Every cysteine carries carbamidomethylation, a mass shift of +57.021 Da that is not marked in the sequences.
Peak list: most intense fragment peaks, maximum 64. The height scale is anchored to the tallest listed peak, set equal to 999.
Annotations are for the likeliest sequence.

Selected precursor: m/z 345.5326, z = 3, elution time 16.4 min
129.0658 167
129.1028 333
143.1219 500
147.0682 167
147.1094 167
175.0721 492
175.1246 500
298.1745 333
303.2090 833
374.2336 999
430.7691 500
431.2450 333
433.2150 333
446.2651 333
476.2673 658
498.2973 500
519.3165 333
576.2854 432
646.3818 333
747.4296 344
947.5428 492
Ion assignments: 175.1246 = y1 +R, 303.2090 = y2 +K, 646.3818 = y5 +TIE, 747.4296 = y6 +T, 374.2336 = y6(2+), 430.7691 = y7(2+) +L, 947.5428 = y8 +S, 175.0721 = b2 +SS
Top hit: SSLTTIEKR
Confidence in the match: 0.99
Modified residues: none
Chemical formula: C43H79N13O16
Monoisotopic mass: 1033.5768 Da
Precursor error: -0.8 ppm
Share of listed intensity explained: 49%
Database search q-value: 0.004

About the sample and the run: The digesting enzyme was trypsin.